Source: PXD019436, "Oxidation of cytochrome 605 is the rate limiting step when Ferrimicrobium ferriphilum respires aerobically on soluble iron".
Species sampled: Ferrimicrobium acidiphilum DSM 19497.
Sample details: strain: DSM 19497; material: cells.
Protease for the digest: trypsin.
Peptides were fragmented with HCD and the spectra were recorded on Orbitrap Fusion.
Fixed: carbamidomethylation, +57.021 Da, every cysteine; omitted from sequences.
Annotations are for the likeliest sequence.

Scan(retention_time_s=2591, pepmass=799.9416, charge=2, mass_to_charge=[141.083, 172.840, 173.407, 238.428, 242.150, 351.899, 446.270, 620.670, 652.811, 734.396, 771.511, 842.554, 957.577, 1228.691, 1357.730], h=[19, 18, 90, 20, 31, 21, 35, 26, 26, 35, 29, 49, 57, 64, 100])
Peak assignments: b2 242.150, y4 446.270, y14-H2O²⁺ 734.396, y7 771.511, y8 842.554, y9 957.577, y12 1228.691, y13 1357.730
Top hit: LQEDGVDALLVTLGR
Conf.: 90%
Molecular formula: C69H119N19O24
Calculated mass: 1597.8675 Da
Share of listed intensity explained: 65%
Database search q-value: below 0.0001
Taxon: Ferrimicrobium acidiphilum
Measured neutral mass: 1597.869 Da
Residues the ladder does not order: L1-Q2, D4-V6, L9-V11, T12-R15